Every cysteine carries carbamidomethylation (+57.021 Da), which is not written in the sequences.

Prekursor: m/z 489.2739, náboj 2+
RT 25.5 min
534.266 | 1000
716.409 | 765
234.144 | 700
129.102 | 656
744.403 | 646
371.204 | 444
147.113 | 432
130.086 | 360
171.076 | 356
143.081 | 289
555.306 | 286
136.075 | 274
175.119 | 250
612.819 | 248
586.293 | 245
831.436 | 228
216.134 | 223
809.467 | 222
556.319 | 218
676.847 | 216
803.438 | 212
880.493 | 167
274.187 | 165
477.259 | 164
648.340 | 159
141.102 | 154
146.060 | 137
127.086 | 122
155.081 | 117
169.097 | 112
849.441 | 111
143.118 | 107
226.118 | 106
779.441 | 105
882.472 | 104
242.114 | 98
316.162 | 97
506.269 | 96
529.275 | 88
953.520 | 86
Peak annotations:
y1-H2O	129.102
y1-NH3	130.086
immonium Y	136.075
y1	147.113
y2-H2O	216.134
y2	234.144
b5 2+	316.162
b3	371.204
a4	506.269
b4	534.266
a6	716.409
b6	744.403
a7	803.438
b7	831.436
Likeliest peptide: (+27.99)-SVRYPISK (0.85)
PTMs: formylation on the N-terminus; Chemical formula: C44H72N12O13; Theoretical neutral mass: 976.5342 Da; Precursor mass error: -1.0 ppm; Explained intensity: 58%; Protein match: Aggrecan core protein (ACAN, P16112); Residues: 306-313; Order not shown by the fragments: S1-R3

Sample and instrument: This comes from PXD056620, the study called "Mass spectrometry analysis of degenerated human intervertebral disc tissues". Source species: Homo sapiens. Sample conditions: material: intervertebral disc; clinical group: degenerative disc disease. Cleavage enzyme: trypsin. Instrument = Q Exactive HF; fragmentation = HCD.